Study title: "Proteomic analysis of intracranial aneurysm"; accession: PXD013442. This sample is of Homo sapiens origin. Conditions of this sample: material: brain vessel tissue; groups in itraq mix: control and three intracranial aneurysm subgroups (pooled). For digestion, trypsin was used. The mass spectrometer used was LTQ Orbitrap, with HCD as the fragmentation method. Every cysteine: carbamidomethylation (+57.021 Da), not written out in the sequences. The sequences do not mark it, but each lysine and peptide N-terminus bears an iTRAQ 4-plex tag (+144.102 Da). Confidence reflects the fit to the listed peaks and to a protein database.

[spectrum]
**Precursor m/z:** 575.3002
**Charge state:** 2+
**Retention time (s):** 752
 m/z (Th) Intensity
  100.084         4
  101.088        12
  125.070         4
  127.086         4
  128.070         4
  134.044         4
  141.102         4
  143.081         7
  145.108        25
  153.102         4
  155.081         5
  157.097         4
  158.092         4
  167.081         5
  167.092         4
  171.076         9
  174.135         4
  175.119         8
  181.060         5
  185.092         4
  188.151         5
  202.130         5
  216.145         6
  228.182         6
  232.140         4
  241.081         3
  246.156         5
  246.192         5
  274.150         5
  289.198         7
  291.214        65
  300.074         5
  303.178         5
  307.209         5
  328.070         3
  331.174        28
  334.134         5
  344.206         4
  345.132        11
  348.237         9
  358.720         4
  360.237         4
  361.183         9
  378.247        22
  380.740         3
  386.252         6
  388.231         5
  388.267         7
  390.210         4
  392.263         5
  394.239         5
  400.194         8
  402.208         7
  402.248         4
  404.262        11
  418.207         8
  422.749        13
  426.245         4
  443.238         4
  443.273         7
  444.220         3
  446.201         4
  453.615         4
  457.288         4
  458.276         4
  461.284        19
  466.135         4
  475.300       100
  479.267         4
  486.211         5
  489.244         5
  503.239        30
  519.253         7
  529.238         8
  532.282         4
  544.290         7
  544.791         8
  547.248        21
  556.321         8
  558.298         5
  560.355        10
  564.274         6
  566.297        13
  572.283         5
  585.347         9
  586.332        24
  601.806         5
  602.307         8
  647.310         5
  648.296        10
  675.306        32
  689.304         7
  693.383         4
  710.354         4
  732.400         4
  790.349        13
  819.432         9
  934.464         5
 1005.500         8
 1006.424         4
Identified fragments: 291.214 y(1) +K, 378.247 y(2) +S, 475.300 y(3) +P, 732.400 y(5) +EQ, 819.432 y(6) +S, 934.464 y(7) +D, 216.145 b(1) +A, 331.174 b(2) +D, 418.207 b(3) +S, 547.248 b(4) +E, 675.306 b(5) +Q, 360.237 y(2)-H2O, 457.288 y(3)-H2O, 458.276 y(3)-NH3, 585.347 y(4)-H2O, 586.332 y(4)-NH3, 400.194 b(3)-H2O, 529.238 b(4)-H2O, 188.151 a(1), 303.178 a(2), 390.210 a(3), 519.253 a(4), 647.310 a(5), 566.297 precursor-H2O^2+, 157.097 int(PS-CO), 167.081 int(PS-H2O), 185.092 int(PS), 145.108 intact tag
Putative peptide: ADSEQPSK 0.99
Modifications: only the fixed ones
Elemental formula: C42[13C]6H80N12[15N]2O18
Precursor error: -5.1 ppm
Explained intensity: 49%
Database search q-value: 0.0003
From protein: Deoxynucleoside triphosphate triphosphohydrolase SAMHD1 (SAMHD1, Q9Y3Z3)
Position in protein: 4-11
Order taken from the database: none